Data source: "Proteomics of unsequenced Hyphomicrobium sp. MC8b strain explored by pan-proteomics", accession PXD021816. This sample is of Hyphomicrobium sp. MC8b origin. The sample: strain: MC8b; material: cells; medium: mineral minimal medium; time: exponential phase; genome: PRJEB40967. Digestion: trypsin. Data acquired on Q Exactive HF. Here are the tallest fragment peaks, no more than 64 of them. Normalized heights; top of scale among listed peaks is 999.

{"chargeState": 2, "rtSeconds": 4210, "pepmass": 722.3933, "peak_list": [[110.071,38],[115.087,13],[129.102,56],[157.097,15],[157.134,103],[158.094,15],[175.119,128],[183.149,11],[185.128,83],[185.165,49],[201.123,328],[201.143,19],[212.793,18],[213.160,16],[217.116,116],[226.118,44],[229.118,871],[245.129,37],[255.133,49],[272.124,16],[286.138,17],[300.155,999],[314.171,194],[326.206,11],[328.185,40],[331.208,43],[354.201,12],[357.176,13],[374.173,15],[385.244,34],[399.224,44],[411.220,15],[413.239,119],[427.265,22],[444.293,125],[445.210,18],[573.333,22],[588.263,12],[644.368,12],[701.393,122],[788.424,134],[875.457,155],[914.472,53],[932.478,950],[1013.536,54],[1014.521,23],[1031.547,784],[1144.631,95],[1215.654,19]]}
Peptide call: DIAIVGSSGAELGVR
Confidence: low, 50%
Other contenders: DLAIVGSSGAELGVR (low, 50%)
These differ only by I and L, which have the same mass.
Precursor neutral mass: 1442.772 Da
What each peak is (best match):
175.119: y1 +R
331.208: y3 +GV
444.293: y4 +L
573.333: y5 +E
644.368: y6 +A
701.393: y7 +G
788.424: y8 +S
875.457: y9 +S
932.478: y10 +G
1031.547: y11 +V
1144.631: y12 +I
229.118: b2 +DI
300.155: b3 +A
413.239: b4 +I
158.094: y1-NH3
427.265: y4-NH3
914.472: y10-H2O
1013.536: y11-H2O
1014.521: y11-NH3
201.123: a2
385.244: a4
129.102: VG-CO internal
157.097: VG internal
157.134: IA-CO internal
185.128: IA internal
185.165: IV-CO internal
213.160: IV internal
314.171: AEL internal
399.224: ELGV internal